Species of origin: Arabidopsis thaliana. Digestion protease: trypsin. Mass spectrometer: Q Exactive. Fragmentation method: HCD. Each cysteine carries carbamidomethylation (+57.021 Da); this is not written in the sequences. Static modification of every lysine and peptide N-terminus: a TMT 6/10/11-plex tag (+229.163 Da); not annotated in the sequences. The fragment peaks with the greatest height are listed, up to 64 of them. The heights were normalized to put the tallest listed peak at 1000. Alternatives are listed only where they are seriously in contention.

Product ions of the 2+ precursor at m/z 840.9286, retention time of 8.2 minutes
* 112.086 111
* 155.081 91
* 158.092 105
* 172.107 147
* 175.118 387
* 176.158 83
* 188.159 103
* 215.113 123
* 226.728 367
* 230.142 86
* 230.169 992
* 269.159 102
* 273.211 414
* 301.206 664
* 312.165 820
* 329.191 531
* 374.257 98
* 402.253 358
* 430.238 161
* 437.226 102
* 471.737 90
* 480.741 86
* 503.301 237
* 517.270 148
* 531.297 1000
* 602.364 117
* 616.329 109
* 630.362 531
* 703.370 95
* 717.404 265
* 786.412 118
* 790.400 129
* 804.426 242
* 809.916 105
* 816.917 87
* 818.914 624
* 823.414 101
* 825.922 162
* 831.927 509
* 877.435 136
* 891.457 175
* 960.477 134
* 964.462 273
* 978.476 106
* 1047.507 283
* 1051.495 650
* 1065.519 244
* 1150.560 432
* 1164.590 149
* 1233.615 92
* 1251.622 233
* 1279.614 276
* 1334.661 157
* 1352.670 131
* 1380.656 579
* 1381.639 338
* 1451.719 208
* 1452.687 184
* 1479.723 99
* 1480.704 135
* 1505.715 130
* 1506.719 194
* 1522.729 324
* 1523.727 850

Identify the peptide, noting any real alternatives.
ATEVSSSSSVSTPGR
Estimated confidence: 0.99

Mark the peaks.
* 175.118 = y1
* 329.191 = y3
* 430.238 = y4
* 517.270 = y5
* 703.370 = y7
* 790.400 = y8
* 877.435 = y9
* 964.462 = y10
* 1051.495 = y11
* 1150.560 = y12
* 1279.614 = y13
* 1380.656 = y14
* 301.206 = b1
* 402.253 = b2
* 531.297 = b3
* 630.362 = b4
* 717.404 = b5
* 804.426 = b6
* 891.457 = b7
* 1065.519 = b9
* 1164.590 = b10
* 1251.622 = b11
* 1352.670 = b12
* 158.092 = y1-NH3
* 215.113 = y2-NH3
* 312.165 = y3-NH3
* 786.412 = b6-H2O
* 960.477 = b8-H2O
* 1047.507 = b9-H2O
* 1233.615 = b11-H2O
* 1334.661 = b12-H2O
* 273.211 = a1
* 374.257 = a2
* 503.301 = a3
* 602.364 = a4
* 831.927 = p-H2O^2
* 155.081 = internal PG
* 112.086 = imm(R-NH3)
* 230.169 = cleaved tag
* 1381.639 = y14+i

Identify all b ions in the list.
b1, b2, b3, b4, b5, b6, b7, b9, b10, b11 and b12.

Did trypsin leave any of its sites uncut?
The peptide contains none.

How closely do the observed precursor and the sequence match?
The calculated m/z comes out at 840.9337, for an error of -6.1 ppm.